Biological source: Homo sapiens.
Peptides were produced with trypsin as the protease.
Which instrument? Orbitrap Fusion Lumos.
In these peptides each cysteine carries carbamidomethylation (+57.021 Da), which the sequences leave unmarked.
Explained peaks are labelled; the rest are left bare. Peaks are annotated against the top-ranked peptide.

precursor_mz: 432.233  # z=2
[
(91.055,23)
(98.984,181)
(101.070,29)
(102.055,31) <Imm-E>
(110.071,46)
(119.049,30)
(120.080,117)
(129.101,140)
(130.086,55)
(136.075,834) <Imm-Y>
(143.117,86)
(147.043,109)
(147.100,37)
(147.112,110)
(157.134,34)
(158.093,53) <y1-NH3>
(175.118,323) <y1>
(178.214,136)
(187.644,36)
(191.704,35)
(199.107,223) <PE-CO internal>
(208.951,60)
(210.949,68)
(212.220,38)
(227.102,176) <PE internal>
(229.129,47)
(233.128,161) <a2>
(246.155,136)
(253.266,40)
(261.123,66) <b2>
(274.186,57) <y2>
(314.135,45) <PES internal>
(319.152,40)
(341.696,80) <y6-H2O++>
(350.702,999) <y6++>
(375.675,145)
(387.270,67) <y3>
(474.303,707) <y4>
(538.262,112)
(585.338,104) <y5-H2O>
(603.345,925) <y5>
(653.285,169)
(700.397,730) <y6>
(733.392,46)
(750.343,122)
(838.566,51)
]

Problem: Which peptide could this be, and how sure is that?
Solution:
1. YPESLVR (0.99)

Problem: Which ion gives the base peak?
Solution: The peak at m/z 350.702 belongs to y6++, i.e. the last 6 residues (PESLVR), charge 2+.

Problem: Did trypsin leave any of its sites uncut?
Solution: No site was missed.

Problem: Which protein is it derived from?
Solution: Patatin-like phospholipase domain-containing protein 6 (PNPLA6, Q8IY17), residues 308 to 314.